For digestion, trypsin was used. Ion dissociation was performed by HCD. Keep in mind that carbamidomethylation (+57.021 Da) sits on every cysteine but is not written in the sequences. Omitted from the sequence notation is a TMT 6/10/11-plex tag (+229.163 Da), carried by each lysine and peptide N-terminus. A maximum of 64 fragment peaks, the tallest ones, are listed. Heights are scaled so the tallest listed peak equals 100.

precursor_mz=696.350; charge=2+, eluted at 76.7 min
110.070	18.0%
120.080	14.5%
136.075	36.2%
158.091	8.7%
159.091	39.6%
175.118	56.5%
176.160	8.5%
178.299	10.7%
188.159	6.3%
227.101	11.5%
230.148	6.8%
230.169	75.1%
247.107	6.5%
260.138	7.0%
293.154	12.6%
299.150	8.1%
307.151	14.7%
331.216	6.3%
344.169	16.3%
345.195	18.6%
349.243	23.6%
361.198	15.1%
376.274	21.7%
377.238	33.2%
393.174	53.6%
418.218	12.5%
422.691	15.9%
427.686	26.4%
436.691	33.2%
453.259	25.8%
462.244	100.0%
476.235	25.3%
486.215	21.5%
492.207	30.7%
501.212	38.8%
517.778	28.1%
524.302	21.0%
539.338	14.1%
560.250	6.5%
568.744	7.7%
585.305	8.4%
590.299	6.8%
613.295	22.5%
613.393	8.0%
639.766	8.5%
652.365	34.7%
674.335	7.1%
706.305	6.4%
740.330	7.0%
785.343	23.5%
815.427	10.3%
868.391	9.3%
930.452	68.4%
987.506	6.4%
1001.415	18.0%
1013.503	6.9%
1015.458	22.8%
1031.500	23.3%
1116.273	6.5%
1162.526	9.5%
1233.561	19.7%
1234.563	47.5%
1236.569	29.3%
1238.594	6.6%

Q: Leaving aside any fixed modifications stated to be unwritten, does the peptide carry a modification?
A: No, nothing to report.

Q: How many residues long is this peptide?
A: Residues: 8.

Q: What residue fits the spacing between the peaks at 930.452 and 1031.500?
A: Measured gap 101.048 versus residue mass 101.048: a match to threonine (T).

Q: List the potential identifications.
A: FFQYDTWR 99%

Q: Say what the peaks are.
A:
120.080,imm F
136.075,imm Y
158.091,y(1)-NH3
159.091,imm W
175.118,y(1)
230.169,cleaved tag
344.169,y(2)-NH3
349.243,a(1)
361.198,y(2)
377.238,b(1)
462.244,y(3)
524.302,b(2)
560.250,y(4)-NH3
652.365,b(3)
740.330,y(5)
815.427,b(4)
868.391,y(6)
930.452,b(5)
1015.458,y(7)
1031.500,b(6)

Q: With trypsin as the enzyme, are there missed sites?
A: Missed sites: 0.

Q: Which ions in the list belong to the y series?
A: y1, y2, y3, y5, y6 and y7.

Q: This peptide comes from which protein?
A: Insulin-like growth factor 2 (Igf2, P09535, Mus musculus), residues 113 to 120.